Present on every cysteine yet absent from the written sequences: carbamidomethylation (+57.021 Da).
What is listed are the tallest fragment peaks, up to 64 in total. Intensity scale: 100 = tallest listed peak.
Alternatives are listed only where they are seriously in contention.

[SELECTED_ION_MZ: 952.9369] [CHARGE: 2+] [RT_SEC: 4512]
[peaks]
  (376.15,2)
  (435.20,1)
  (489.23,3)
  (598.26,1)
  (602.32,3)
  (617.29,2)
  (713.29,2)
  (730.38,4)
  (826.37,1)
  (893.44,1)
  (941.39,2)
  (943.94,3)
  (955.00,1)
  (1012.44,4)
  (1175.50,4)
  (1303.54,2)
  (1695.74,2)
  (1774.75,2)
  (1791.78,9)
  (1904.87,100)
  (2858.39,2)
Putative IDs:
#1 IPYDIQYADIDYMER (prob. 99%)
Elemental formula: C86H125N19O28S
Backbone bonds with an ion: 10 of 14
From protein: alpha-glucosidase (LOC113068422, A0A6P6MKX0)
Location: 1228-1242
Residues whose order the peaks leave open: P2-D4, M13-R15
Annotated peaks: {"y3": 435.20, "y4": 598.26, "y5": 713.29, "y6": 826.37, "y7": 941.39, "y8": 1012.44, "y9": 1175.50, "y10": 1303.54, "y14": 1791.78, "b4": 489.23, "b5": 602.32, "b6": 730.38, "b7": 893.44, "y14-NH3": 1774.75, "p-H2O++": 943.94, "p": 1904.87, "int(PYD)": 376.15, "int(PYDIQ)": 617.29}

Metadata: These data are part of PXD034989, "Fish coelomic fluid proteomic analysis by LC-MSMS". The digestion used trypsin. Spectra from timsTOF Pro.